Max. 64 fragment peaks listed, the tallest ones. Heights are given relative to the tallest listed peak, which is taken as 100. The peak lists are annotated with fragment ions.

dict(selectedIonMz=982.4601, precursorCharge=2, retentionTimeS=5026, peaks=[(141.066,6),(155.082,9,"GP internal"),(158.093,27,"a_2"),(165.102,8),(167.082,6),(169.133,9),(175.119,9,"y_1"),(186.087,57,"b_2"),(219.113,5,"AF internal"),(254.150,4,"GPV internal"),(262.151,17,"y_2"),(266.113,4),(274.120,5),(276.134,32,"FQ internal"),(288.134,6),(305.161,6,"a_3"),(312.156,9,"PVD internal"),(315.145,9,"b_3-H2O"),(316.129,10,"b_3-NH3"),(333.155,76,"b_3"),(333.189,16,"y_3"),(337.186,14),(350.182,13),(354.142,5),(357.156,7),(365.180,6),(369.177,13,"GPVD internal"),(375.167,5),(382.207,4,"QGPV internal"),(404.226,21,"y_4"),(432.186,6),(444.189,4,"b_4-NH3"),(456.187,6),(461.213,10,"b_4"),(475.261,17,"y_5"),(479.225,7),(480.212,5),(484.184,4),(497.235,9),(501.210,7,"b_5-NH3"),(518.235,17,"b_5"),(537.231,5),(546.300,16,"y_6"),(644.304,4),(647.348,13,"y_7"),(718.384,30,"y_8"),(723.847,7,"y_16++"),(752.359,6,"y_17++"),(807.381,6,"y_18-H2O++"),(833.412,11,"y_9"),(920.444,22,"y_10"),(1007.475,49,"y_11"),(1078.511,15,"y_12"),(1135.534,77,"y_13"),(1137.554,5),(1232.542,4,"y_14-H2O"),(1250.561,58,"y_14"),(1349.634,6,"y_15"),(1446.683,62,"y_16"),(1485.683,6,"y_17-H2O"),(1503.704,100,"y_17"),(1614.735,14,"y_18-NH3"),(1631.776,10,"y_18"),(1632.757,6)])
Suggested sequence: NAFQGPVDGASSDATAAAASR
Estimated confidence: high, 99%
Molecular formula: C80H126N26O32
Theoretical neutral mass: 1962.9031 Da
Intensity explained: 86%
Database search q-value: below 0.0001
Protein match: Uncharacterized protein (LtaPh_0303100, A0A640K7A1)
Protein positions: 523-543
Organism: Leishmania tarentolae
Order not fixed by the main ion series: N1-A2

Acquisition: Organisms in this study: Leishmania tarentolae and Trypanosoma cruzi cruzi. The digest was prepared with trypsin. Run on Q Exactive, fragmented with HCD.